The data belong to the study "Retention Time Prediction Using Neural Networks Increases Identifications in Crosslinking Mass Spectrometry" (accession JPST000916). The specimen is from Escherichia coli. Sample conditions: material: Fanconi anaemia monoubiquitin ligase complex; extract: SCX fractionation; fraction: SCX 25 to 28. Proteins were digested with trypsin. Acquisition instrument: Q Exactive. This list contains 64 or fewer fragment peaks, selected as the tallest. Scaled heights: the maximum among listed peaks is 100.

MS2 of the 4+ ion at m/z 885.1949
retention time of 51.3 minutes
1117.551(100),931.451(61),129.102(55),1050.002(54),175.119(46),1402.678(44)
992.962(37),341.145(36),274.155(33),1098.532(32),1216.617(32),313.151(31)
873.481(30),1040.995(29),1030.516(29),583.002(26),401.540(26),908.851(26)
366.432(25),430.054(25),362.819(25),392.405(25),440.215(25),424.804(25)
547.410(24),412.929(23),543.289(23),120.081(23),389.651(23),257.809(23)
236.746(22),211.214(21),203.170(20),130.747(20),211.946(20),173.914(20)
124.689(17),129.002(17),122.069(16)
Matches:
#1 HILNEQHGYKIAVIENEFGEVSVDDQLIGDR: low
Observed mass: 3536.750 Da
Fragment matches:
ion	m/z
Imm-F	120.081
y1	175.119
b15 2+	873.481
y8	931.451
y9	1030.516
y10	1117.551
y11	1216.617
y13	1402.678